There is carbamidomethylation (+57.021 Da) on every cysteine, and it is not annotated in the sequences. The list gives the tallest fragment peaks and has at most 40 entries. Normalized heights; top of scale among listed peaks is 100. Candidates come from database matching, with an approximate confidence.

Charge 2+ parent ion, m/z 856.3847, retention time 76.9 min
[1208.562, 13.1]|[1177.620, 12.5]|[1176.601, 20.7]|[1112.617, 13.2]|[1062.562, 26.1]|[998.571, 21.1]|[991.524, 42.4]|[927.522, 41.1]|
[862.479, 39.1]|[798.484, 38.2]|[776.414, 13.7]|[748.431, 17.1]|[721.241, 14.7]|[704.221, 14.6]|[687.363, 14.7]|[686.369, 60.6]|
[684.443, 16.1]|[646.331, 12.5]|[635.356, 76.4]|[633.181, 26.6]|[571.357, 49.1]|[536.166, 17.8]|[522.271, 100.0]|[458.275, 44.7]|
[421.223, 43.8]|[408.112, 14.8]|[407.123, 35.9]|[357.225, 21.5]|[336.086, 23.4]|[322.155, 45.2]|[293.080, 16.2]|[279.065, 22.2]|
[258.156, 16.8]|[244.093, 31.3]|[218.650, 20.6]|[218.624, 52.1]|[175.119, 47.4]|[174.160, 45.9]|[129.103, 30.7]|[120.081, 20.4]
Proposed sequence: AGDM[Dioxidation]ENAENILTVM[Oxidation]R
Posterior probability: 90%
Alternatives: none close
Mods: dioxidation on M4 and oxidation on M14 | Theoretical neutral mass: 1710.7553 Da | Error: -0.3 ppm | Matched intensity: 72% | Backbone bonds with an ion: 12 of 14 | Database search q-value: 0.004 | Species: Homo sapiens | Measured neutral mass: 1710.755 Da
Interpreted peaks:
[1208.562, 13.1] unknown|[1177.620, 12.5] unknown|[1176.601, 20.7] y10|[1112.617, 13.2] unknown|[1062.562, 26.1] y9|[998.571, 21.1] unknown|[991.524, 42.4] y8|[927.522, 41.1] y8-CH4SO|
[862.479, 39.1] y7|[798.484, 38.2] y7-CH4SO|[776.414, 13.7] unknown|[748.431, 17.1] y6|[721.241, 14.7] b7|[704.221, 14.6] b7-NH3|[687.363, 14.7] unknown|[686.369, 60.6] unknown|
[684.443, 16.1] y6-CH4SO|[646.331, 12.5] unknown|[635.356, 76.4] y5|[633.181, 26.6] b6-NH3|[571.357, 49.1] y5-CH4SO|[536.166, 17.8] b5|[522.271, 100.0] y4|[458.275, 44.7] y4-CH4SO|
[421.223, 43.8] y3|[408.112, 14.8] unknown|[407.123, 35.9] b4|[357.225, 21.5] y3-CH4SO|[336.086, 23.4] GDM[Dioxidation] internal|[322.155, 45.2] y2|[293.080, 16.2] M[Dioxidation]E internal|[279.065, 22.2] DM[Dioxidation] internal|
[258.156, 16.8] y2-CH4SO|[244.093, 31.3] b3|[218.650, 20.6] unknown|[218.624, 52.1] unknown|[175.119, 47.4] y1|[174.160, 45.9] unknown|[129.103, 30.7] unknown|[120.081, 20.4] unknown

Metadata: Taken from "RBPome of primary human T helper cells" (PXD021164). Organism(s): Homo sapiens. The sample: material: induced regulatory CD4+ T cells; treatment: UV crosslinking; extract: oligo-dT RNA interactome capture eluate, RNase treated. Peptides were generated by digestion with trypsin. The peptide ions were fragmented by HCD; the mass spectrometer was Q Exactive HF.